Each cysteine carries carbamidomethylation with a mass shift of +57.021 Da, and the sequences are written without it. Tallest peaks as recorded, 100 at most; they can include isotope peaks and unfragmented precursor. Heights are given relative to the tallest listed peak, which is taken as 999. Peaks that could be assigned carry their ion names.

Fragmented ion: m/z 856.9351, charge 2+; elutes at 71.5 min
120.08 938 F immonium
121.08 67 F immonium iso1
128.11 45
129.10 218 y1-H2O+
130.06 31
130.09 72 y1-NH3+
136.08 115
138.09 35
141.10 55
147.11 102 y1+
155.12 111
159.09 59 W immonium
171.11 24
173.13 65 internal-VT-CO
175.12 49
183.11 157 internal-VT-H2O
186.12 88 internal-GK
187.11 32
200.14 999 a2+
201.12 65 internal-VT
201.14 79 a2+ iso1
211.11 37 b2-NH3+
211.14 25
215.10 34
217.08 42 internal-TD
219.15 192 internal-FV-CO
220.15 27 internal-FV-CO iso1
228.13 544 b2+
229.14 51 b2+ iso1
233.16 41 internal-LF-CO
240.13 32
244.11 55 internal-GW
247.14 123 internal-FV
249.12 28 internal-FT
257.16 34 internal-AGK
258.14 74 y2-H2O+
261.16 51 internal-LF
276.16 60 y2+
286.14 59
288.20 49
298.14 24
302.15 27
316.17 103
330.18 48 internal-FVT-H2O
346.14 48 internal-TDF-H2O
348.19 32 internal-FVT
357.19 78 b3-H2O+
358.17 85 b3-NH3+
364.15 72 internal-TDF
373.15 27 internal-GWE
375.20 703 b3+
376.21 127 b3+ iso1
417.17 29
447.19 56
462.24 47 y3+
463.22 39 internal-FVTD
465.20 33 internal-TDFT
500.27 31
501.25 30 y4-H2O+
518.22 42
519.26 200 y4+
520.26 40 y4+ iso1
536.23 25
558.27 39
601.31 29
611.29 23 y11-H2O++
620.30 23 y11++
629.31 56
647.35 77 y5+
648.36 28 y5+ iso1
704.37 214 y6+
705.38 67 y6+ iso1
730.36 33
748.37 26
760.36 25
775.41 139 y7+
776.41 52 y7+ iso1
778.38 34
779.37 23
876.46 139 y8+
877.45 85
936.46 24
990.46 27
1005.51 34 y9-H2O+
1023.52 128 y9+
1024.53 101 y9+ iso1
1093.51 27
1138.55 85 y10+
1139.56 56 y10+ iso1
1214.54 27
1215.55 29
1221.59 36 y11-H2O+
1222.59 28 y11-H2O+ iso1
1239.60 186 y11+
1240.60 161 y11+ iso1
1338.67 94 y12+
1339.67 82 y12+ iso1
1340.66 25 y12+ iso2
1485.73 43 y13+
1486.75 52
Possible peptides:
  NLFVTDFTAGKGWEK (prob. 99%)
Mods: none; Precursor error: -0.8 ppm; Intensity explained: 83%; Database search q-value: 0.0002; Protein match: DUF2271 domain-containing protein (TDE_0525, Q73QB8); Residues: 62-76; Neutral mass: 1711.856 Da; Order not fixed by the main ion series: N1-L2

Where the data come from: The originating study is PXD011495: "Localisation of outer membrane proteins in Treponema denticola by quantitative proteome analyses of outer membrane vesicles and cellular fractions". This sample is of Treponema denticola ATCC 35405 origin. Conditions of this sample: strain: ATCC 35405. The digestion used trypsin. The instrument used was Q Exactive.